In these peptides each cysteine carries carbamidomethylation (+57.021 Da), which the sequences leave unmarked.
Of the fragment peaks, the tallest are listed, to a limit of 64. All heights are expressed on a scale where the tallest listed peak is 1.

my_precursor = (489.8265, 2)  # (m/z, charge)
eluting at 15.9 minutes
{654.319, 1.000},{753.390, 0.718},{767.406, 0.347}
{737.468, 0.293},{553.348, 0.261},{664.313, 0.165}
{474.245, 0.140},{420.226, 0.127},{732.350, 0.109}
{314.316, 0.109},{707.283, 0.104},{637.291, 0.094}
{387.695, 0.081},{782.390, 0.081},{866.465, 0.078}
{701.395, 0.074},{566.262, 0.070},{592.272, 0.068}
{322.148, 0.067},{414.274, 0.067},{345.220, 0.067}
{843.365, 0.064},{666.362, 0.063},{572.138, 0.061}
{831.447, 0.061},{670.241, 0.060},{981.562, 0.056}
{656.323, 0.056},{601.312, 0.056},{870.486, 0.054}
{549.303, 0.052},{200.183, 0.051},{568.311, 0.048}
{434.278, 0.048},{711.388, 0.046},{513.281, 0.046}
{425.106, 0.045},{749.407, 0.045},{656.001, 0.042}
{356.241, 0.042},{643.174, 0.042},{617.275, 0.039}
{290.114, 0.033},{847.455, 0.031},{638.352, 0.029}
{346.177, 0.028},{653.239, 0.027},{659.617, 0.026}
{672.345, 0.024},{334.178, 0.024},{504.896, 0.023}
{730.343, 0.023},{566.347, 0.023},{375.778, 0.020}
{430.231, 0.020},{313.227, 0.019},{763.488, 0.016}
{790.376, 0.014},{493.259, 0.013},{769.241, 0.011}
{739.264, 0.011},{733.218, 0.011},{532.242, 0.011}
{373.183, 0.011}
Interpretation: LKALPPIAR
Certainty: fairly high, 85%
Other contenders: none found
Mods: none; Formula: C46H83N13O10; Calculated mass: 977.6386 Da; Intensity explained: 10%; Bonds covered: 3 of 8; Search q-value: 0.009; Protein match: Spondin-2 (SPON2, Q9BUD6); Position in protein: 230-238; Measured neutral mass: 977.638 Da; Stretches of unproven order: L1-K2, P5-R9
Annotation: b3 313.227 | y5 553.348 | y7 737.468

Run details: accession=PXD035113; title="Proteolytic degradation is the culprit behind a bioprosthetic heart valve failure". The sample was taken from Homo sapiens. The proteins were cleaved with trypsin. The data come from maXis.